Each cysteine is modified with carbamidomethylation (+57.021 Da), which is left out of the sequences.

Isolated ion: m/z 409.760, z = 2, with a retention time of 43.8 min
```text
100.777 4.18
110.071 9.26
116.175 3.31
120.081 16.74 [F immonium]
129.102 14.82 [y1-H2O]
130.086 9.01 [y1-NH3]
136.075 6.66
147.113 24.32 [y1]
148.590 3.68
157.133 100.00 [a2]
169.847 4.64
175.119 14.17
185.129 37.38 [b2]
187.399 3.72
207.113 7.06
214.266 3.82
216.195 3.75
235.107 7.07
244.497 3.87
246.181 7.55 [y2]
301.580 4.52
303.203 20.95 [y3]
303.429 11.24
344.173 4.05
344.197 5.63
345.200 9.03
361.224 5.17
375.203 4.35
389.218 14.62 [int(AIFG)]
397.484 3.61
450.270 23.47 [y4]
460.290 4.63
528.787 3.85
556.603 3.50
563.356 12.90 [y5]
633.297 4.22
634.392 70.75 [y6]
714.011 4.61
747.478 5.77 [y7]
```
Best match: ALAIFGVK
Estimated confidence: very strong, 99%
Formula: C40H67N9O9
Theoretical neutral mass: 817.5062 Da
Intensity explained: 71%
Backbone bonds with an ion: 7 of 7
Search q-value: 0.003
Residues the ladder does not order: none

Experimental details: Protease for the digest: trypsin. MS used: Q Exactive HF-X.